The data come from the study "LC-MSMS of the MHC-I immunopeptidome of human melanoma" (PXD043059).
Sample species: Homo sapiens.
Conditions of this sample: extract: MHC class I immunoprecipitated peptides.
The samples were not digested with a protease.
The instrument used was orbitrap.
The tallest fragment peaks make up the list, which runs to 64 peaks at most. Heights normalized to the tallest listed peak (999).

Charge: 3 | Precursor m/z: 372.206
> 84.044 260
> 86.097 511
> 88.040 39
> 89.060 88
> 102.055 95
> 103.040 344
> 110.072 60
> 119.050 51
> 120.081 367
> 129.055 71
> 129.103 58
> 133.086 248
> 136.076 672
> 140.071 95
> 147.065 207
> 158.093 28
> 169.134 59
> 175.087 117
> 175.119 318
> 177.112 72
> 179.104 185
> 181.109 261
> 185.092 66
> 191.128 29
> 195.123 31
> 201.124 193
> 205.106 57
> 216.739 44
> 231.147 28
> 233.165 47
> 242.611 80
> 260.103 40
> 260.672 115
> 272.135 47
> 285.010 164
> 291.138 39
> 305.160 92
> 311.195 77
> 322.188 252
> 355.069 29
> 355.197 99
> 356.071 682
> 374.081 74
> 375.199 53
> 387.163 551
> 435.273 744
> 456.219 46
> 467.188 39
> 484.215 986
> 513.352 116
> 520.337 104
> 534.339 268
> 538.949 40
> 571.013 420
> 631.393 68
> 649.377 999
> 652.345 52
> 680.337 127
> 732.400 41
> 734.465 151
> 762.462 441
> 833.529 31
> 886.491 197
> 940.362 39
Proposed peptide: DRDPPVLFR (prob. 0.99)
Modifications: none; Bonds covered: 7 of 8; Protein match: Zinc finger protein 688 (ZNF688, P0C7X2); Observed mass: 1113.596 Da; Order taken from the database: D1-R2
Peaks accounted for:
175.12 y_1
322.19 y_2
435.27 y_3
534.34 y_4
631.39 y_5
272.14 b_2
387.16 b_3
484.22 b_4
242.61 b_4 2+
291.14 b_5 2+
680.34 b_6
158.09 y_1-NH3
305.16 y_2-NH3
467.19 b_4-NH3
88.04 a_1
456.22 a_4
652.35 a_6
86.10 imm L/I
120.08 imm F